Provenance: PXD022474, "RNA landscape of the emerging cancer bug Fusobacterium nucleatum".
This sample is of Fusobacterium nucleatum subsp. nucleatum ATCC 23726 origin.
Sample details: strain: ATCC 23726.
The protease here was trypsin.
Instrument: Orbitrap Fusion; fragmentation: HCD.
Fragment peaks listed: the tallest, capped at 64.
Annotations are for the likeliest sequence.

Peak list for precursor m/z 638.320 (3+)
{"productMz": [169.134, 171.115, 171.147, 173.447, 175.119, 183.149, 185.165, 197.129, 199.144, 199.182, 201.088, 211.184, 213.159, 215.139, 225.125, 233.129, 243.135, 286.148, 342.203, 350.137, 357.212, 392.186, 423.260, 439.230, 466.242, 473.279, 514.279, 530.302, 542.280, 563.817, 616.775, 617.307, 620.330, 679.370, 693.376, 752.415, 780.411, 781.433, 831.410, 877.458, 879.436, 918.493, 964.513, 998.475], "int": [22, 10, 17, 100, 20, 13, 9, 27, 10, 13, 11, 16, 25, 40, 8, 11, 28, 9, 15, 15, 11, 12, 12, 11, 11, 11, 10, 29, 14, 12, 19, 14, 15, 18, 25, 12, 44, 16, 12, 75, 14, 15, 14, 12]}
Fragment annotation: 175.12 = y(1) +R, 473.28 = y(5), 530.30 = y(6) +G, 693.38 = y(7) +Y, 780.41 = y(8) +S, 877.46 = y(9) +P, 439.23 = y(9)²⁺, 243.14 = b(2) +EI, 342.20 = b(3) +V, 286.15 = y(3)-NH3, 225.13 = b(2)-H2O, 423.26 = b(4)-H2O, 215.14 = a(2), 350.14 = int(YEG)
Candidate: EIVVVYEGM(ox)PSYGGLAGR
How sure: possible, 45%
Other candidates: ELVVVYEGM(ox)PSYGGLAGR (possible, 45%)